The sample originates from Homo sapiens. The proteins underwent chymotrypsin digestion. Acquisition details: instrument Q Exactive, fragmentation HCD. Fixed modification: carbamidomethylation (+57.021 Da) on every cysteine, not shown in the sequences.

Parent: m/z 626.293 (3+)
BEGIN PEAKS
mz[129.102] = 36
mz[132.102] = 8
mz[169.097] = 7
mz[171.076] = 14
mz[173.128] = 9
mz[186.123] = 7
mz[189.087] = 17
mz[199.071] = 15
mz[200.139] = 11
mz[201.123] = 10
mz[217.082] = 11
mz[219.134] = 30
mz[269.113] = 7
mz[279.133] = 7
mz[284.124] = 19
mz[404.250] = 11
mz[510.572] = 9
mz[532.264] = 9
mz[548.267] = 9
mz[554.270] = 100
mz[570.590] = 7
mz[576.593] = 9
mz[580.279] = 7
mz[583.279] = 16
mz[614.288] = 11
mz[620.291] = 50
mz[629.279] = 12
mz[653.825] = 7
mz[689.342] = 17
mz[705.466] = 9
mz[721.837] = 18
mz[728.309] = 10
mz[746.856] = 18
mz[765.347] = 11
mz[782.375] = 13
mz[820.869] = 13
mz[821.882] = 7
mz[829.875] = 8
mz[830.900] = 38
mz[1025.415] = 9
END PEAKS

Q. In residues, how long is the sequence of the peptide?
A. Number of residues: 18.

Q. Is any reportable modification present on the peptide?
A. Yes: deamidation on N14.

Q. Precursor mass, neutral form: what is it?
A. 1875.857 Da, the result of (m/z minus 1.00728) times 3.

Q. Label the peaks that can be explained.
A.
ion	m/z
y1 +L	132.102
y2 +S	219.134
y4 +GK	404.250
y7 +DMN(+0.98)	765.347
y10^2 +AAR	532.264
y12^2 +KD	653.825
y13^2 +A	689.342
y14^2 +D	746.856
y15^2 +A	782.375
y16^2 +P	830.900
y16^3	554.270
y17^3 +S	583.279
b2 +ES	217.082
b12^2	614.288
b16^2	829.875
y2-H2O	201.123
b2-H2O	199.071
b14-H2O^2	728.309
b16-H2O^2	820.869
a2	189.087
prec-H2O^3	620.291
int(PA)	169.097
int(GK)	186.123
int(AK)	200.139
int(PAD)	284.124

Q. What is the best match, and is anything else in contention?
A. ESPADAKDAARDMN(+0.98)GKSL
How sure: probable, 95%